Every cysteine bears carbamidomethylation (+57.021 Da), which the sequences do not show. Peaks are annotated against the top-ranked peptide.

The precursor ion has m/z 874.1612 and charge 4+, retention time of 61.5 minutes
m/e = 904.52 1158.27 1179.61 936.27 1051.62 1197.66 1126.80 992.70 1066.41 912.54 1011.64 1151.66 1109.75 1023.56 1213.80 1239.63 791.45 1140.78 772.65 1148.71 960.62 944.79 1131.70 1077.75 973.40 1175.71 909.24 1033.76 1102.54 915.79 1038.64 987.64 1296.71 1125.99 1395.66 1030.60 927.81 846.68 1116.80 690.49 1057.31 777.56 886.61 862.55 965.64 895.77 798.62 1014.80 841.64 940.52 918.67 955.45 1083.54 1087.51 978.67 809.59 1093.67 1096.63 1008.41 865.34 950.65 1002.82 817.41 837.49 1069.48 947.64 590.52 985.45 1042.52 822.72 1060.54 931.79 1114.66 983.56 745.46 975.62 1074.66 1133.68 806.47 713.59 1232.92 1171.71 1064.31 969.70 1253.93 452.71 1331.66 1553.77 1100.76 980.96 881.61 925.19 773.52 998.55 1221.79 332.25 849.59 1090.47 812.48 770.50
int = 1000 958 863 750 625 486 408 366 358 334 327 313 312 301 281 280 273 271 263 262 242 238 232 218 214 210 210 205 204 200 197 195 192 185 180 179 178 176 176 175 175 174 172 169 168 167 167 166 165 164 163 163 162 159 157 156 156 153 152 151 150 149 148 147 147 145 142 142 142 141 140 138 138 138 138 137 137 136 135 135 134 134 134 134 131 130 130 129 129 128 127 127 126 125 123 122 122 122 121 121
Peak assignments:
* 590.52 = b9++
* 777.56 = y14++
* 791.45 = b6
* 812.48 = b13++
* 904.52 = b7
* 936.27 = y17++
* 973.40 = y8
* 992.70 = y18++
* 1014.80 = b17++
* 1023.56 = a8
* 1051.62 = b8
* 1066.41 = y19++
* 1102.54 = y9
* 1109.75 = y20++
* 1151.66 = a9
* 1158.27 = y21++
* 1179.61 = b9
* 1239.63 = y10
* 1395.66 = y12
* 1553.77 = y14
Assignment: FRCPETLFQPSFIGMESAGVHETTYNSIM(+15.99)K, confident
Molecular formula: C154H233N39O48S3
Neutral mass: 3492.616 Da
Residues whose order the peaks leave open: F1-T6, G14-E16, G19-V20, T23-K30

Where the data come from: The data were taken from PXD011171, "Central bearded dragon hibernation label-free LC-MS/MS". Origin (species): Pogona vitticeps. The protein sample was treated with trypsin for digestion. Instrument | Orbitrap Fusion Lumos. MS2 resolution: low (0.5 m/z tolerance).